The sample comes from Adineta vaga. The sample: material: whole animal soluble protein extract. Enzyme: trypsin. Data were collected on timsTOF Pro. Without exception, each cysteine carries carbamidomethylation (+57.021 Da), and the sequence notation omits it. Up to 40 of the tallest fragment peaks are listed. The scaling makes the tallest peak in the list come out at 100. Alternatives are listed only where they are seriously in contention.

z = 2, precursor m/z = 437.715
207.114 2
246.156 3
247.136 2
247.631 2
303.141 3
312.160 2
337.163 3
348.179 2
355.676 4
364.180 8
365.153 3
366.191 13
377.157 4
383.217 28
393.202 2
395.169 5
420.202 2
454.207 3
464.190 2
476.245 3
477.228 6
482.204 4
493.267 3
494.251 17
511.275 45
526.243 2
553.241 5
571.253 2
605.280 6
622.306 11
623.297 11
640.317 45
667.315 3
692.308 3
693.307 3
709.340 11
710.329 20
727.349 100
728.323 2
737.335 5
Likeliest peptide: FSEQHAR - near certain, 99%
PTMs: none
Elemental formula: C37H55N13O12
Calculated monoisotopic mass: 873.4093 Da
Matched intensity: 84%
Measured neutral mass: 873.415 Da
Matched peaks: 727.349 = y6 | 511.275 = y4 | 640.317 = y5 | 383.217 = y3 | 710.329 = y6-NH3 | 494.251 = y4-NH3 | 366.191 = y3-NH3 | 709.340 = y6-H2O | 623.297 = y5-NH3 | 622.306 = y5-H2O | 364.180 = y6^2 | 395.169 = int EQH | 482.204 = int SEQH | 377.157 = int EQH-H2O | 493.267 = y4-H2O | 337.163 = int QHA | 246.156 = y2 | 207.114 = a2 | 247.631 = y4-NH3^2